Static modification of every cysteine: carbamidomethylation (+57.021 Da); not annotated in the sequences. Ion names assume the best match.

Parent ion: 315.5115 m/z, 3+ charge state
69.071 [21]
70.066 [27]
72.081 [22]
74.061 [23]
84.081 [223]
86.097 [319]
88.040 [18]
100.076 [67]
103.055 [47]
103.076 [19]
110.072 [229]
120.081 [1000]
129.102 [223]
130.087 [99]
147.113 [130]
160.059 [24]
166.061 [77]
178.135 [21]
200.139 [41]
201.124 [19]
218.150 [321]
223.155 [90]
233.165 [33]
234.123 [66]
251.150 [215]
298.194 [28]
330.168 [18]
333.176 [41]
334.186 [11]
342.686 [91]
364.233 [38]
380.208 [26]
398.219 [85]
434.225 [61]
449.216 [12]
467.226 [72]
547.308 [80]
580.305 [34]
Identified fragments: 147.113 [y1 +K], 74.061 [y1^2+], 218.150 [y2 +A], 333.176 [y3 +D], 434.225 [y4 +T], 547.308 [y5 +I], 342.686 [y6^2+ +H], 398.219 [b3 +FIH], 129.102 [y1-H2O], 130.087 [y1-NH3], 200.139 [y2-H2O], 201.124 [y2-NH3], 380.208 [b3-H2O], 233.165 [a2], 223.155 [IH-CO internal], 251.150 [IH internal], 330.168 [ITD internal], 364.233 [IHI internal], 467.226 [HITD internal], 84.081 [Imm-K-NH3], 86.097 [Imm-L/I], 88.040 [Imm-D], 110.072 [Imm-H], 120.081 [Imm-F]
Candidate peptides:
- FIHITDAK (prob. 0.99)
PTMs: none | Chemical formula: C44H69N11O12 | Monoisotopic mass: 943.5127 Da | Backbone bonds with an ion: 6 of 7 | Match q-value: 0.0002 | Order not shown by the fragments: F1-I2

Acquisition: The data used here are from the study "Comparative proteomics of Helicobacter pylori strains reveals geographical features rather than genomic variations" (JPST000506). Experimental condition: organism: Helicobacter pylori. Peptides were produced with trypsin as the protease.